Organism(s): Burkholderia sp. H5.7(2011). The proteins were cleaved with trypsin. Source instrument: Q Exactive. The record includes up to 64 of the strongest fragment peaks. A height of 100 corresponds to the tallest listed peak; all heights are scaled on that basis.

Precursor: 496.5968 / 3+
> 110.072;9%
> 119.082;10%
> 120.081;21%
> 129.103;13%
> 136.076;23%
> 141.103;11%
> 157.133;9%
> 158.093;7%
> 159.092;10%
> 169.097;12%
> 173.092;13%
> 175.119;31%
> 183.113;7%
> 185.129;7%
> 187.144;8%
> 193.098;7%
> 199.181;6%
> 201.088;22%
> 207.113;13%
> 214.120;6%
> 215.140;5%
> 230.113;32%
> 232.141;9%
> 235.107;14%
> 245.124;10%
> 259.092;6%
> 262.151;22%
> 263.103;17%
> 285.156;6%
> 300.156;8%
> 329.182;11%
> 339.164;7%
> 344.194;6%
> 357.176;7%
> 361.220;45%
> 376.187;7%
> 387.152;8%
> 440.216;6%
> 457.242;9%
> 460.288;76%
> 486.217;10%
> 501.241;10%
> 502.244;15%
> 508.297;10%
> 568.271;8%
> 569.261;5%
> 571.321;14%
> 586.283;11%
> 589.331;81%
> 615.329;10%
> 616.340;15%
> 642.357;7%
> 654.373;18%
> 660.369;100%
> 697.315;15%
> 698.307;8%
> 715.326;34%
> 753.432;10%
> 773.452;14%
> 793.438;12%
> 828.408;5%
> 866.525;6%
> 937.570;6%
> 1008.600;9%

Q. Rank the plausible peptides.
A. {"TQVGAEEIAEVVSR": "secure, 99%"}

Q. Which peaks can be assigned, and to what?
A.
int IA-CO 157.133
y1-NH3 158.093
int AE-CO 173.092
y1 175.119
int IA 185.129
int AE 201.088
b2 230.113
y2-NH3 245.124
int EE 259.092
y2 262.151
int QVG 285.156
int AEV 300.156
b3 329.182
y3-NH3 344.194
int VGAE 357.176
y3 361.220
int GAEE 387.152
b5-NH3 440.216
b5 457.242
y4 460.288
b6-H2O 568.271
b6-NH3 569.261
y5-H2O 571.321
b6 586.283
y5 589.331
y6-H2O 642.357
y6 660.369
b7-H2O 697.315
b7 715.326
y7 773.452
b8 828.408